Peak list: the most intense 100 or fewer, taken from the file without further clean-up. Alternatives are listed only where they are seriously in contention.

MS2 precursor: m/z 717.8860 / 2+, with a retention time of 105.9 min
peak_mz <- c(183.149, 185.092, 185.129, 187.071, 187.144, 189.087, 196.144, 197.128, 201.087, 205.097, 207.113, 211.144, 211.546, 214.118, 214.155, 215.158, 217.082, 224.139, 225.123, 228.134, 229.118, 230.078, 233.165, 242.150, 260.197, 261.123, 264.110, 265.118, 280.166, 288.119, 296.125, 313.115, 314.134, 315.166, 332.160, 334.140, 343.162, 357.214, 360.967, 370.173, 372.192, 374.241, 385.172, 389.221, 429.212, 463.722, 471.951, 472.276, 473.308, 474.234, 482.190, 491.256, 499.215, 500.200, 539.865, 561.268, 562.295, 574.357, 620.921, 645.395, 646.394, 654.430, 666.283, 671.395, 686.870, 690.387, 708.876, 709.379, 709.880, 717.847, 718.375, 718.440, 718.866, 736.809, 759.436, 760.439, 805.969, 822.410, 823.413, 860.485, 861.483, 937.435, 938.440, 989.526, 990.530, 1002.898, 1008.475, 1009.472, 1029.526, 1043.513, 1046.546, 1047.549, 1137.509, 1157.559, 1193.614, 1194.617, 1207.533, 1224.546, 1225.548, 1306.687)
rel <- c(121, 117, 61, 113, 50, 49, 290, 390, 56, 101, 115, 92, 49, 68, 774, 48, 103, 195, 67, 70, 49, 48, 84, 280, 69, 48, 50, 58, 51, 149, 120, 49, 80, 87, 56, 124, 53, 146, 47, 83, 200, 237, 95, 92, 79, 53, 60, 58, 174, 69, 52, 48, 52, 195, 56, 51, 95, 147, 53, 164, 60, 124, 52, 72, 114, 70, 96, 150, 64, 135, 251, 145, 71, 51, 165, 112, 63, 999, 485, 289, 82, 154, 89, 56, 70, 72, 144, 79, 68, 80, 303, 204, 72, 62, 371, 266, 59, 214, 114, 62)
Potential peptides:
* QLFGETNATVNLK (0.99)
Modified residues: none
Error: +4.2 ppm
Explained intensity: 43%
Backbone bonds with an ion: 10 of 12
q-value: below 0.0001
Source protein: Triosephosphate isomerase (tpiA, Q8KCH7)
Residues: 96-108
Precursor neutral mass: 1433.757 Da
Fragment ions:
y2 260.197
y3 374.241
y4 473.308
y5 574.357
y6 645.395
y7 759.436
y8 860.485
y9 989.526
y10 1046.546
y11 1193.614
b2 242.150
b3 389.221
y3-NH3 357.214
y10-NH3 1029.526
b2-H2O 224.139
b2-NH3 225.123
b3-NH3 372.192
b4-NH3 429.212
b10-H2O 1043.513
b11-H2O 1157.559
a2 214.155
prec-H2O 2+ 708.876
int GET 288.119
int TVN 315.166
int FGE 334.140
a2 13C 215.158
y6 13C 646.394
prec-H2O 2+ 13C 709.379
prec-H2O 2+ 13C2 709.880
y7 13C 760.439
y8 13C 861.483
y9 13C 990.530
y10 13C 1047.549
y11 13C 1194.617

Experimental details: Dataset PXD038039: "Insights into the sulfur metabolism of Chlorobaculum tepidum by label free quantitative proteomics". The analysed material came from Chlorobaculum tepidum TLS. Recorded for this sample: material: whole cell lysate; time: 40 hours post incubation. The sample was digested using trypsin. MS2 fragmentation method: HCD.